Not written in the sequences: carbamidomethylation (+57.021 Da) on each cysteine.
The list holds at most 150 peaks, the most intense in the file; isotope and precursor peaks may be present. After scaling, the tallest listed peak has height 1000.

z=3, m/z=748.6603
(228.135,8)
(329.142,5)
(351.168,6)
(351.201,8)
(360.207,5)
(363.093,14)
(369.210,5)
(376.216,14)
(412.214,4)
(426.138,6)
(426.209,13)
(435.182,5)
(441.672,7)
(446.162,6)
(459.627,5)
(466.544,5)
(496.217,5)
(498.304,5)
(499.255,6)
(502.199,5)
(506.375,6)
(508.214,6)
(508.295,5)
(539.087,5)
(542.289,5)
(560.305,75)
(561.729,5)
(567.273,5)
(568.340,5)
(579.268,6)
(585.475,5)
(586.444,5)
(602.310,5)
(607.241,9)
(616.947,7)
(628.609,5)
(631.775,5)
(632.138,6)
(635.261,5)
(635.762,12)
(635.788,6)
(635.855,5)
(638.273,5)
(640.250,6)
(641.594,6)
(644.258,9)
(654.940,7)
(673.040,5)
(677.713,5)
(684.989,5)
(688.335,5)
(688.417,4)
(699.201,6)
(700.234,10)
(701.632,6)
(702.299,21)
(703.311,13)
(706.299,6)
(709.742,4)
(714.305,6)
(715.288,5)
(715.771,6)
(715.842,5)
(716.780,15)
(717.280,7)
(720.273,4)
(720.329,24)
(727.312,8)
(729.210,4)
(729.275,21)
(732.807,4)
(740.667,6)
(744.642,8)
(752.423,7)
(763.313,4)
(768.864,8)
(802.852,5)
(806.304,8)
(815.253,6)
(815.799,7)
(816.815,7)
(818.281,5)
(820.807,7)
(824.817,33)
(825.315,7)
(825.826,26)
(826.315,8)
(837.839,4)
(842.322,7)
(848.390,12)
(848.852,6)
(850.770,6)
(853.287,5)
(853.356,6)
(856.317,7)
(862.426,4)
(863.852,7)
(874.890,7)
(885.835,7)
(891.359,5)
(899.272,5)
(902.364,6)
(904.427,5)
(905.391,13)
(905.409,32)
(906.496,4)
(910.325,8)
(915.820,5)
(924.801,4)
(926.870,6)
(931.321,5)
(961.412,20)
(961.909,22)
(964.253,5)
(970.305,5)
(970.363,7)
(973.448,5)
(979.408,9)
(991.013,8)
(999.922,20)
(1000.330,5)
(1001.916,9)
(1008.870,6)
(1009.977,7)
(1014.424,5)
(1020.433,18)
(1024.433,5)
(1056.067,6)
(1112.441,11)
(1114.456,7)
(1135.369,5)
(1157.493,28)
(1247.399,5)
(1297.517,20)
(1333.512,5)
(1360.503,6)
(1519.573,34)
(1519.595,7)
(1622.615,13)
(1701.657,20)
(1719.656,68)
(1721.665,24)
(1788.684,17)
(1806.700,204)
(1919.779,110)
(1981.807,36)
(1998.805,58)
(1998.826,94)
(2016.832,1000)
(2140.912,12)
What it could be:
#1 NIPLSAESCDHDGQCPSTQK | 99%
PTMs: only the fixed ones
Molecular formula: C89H142N28O36S2
Monoisotopic mass: 2242.9583 Da
Share of listed intensity explained: 67%
Bond coverage: 15 of 19
Fragment ions: 376.216: y3+, 560.305: y5+, 720.329: y6+, 848.390: y7+, 905.409: y8+, 1020.433: y9+, 1157.493: y10+, 716.780: y12++, 1519.573: y13+, 824.817: y14++, 1719.656: y15+, 1806.700: y16+, 1919.779: y17+, 2016.832: y18+, 228.135: b2+, 891.359: b16++, 542.289: y5-H2O+, 703.311: y6-NH3+, 815.799: y14-H2O++, 1701.657: y15-H2O+, 1788.684: y16-H2O+, 1998.826: y18-H2O+, 999.922: y18-H2O++, 363.093: SCD internal, 369.210: PLSA internal, 717.280: y12++ isotope, 825.315: y14++ isotope

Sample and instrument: Digestion was done with trypsin. Acquisition instrument: timsTOF Pro.